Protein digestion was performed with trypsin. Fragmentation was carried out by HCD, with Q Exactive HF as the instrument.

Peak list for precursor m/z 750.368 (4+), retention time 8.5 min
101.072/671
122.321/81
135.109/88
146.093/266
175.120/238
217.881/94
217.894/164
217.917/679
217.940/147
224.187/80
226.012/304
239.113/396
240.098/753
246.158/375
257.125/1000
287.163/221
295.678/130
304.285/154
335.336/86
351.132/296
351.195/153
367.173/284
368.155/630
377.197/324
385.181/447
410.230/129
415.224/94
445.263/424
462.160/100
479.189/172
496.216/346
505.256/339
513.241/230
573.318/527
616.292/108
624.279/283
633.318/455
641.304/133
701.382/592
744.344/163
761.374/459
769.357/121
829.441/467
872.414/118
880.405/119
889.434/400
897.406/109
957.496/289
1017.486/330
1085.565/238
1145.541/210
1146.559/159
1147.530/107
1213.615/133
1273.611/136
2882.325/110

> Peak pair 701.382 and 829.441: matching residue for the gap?
Here the gap is 128.059, a match for glutamine (Q) with its residue mass of 128.059.

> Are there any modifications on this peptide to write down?
Yes - a TMT 6/10/11-plex tag on the N-terminus.

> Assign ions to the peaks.
- 175.12: y1+ +R
- 246.16: y2+ +A
- 377.20: y3+ +M
- 505.26: y4+ +Q
- 633.32: y5+ +Q
- 761.37: y6+ +Q
- 889.43: y7+ +Q
- 1017.49: y8+ +Q
- 1145.54: y9+ +Q
- 1273.61: y10+ +Q
- 445.26: b2+ +(tmt)-SQ
- 573.32: b3+ +Q
- 701.38: b4+ +Q
- 829.44: b5+ +Q
- 957.50: b6+ +Q
- 1085.57: b7+ +Q
- 1213.62: b8+ +Q
- 616.29: y5-NH3+
- 744.34: y6-NH3+
- 872.41: y7-NH3+
- 257.13: int(QQ)
- 513.24: int(QQQQ)
- 101.07: Q immonium

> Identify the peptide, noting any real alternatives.
(tmt)-SQQQQQQQQQQQQQQQQQQMAR
Conf.: 0.99

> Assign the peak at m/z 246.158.
The peak at m/z 246.158 belongs to y2+, i.e. the last 2 residues (AR), charge 1+.